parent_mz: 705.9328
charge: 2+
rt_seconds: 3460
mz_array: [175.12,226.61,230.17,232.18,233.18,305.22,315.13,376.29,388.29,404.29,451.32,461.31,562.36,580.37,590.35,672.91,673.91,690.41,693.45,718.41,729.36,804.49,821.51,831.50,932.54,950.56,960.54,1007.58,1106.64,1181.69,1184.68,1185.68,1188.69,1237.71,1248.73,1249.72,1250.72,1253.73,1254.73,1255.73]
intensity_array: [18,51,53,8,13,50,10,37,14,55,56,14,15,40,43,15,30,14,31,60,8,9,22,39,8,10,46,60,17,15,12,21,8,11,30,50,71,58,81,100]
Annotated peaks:
m/z 1007.58: y6
m/z 718.41: b4
m/z 451.32: y1
m/z 404.29: b1
m/z 305.22: intact tag
m/z 960.54: b6
m/z 590.35: b3
m/z 580.37: y2
m/z 831.50: b5
m/z 376.29: a1
m/z 693.45: y3
m/z 821.51: y4
m/z 562.36: a3
m/z 461.31: b2
m/z 690.41: a4
m/z 950.56: y5
m/z 315.13: internal GEQ
m/z 804.49: y4-NH3
m/z 932.54: y5-H2O
Shortlist:
1. [+304.2071]-VGEQLEK[+304.2071], almost certain, 99%
Modifications: a TMTpro tag on the N-terminus and a TMTpro tag on K7; Chemical formula: C50[13C]14H109N11[15N]4O19; Calculated monoisotopic mass: 1409.8375 Da; Mass error: +9.6 ppm; Intensity explained: 48%; Backbone bonds with an ion: 6 of 6; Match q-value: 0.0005; From protein: MIF4G domain-containing protein (Mif4gd, Q3UBZ5); Measured neutral mass: 1409.851 Da

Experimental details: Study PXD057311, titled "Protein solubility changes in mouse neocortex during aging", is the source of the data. The sample was prepared from Mus musculus. Sample conditions: run type: fraction series; material: neocortex; fraction: basic pH fraction 64. The peptides result from digestion with trypsin. The mass spectrometer used was Orbitrap Exploris 480, with HCD as the fragmentation method.